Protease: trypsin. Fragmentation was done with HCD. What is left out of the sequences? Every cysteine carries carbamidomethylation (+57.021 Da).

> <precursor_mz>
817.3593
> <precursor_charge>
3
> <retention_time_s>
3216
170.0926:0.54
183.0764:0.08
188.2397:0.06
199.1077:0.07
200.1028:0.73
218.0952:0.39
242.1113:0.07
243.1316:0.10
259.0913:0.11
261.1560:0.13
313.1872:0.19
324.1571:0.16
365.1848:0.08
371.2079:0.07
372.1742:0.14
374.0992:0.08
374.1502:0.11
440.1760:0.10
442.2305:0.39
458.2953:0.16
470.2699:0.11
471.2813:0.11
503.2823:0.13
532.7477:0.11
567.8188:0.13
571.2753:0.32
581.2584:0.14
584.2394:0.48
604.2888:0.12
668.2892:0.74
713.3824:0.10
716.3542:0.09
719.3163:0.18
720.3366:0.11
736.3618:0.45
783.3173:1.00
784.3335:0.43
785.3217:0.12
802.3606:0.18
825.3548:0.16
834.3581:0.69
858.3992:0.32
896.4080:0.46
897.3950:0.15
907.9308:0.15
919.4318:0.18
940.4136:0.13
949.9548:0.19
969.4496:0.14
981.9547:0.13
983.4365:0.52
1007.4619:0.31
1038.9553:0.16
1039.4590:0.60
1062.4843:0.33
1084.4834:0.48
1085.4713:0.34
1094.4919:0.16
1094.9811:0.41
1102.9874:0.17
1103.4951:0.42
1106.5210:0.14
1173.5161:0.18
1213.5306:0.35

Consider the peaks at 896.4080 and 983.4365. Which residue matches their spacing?
For a gap of 87.0285, the match is serine (S), with residue mass 87.0320.

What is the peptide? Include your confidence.
AQIEEPDPPEMETSLDSSEM(ox)AK (0.99)

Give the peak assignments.
b2-NH3 183.0764, b2 200.1028, internal-IE 243.1316, internal-EE 259.0913, b3 313.1872, internal-PPE 324.1571, y3 365.1848, internal-IEE 372.1742, b4 442.2305, b5 571.2753, y5 581.2584, internal-PPEME 584.2394, y6 668.2892, y7-CH4SO 719.3163, y7 783.3173, y15-CH4SO^2 802.3606, y15-H2O^2 825.3548, y15^2 834.3581, y8 896.4080, y9-CH4SO 919.4318, y17^2 940.4136, y9 983.4365, y10 1084.4834, b10 1106.5210, y11 1213.5306

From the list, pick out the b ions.
b2, b3, b4, b5 and b10.

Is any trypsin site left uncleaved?
No site was missed.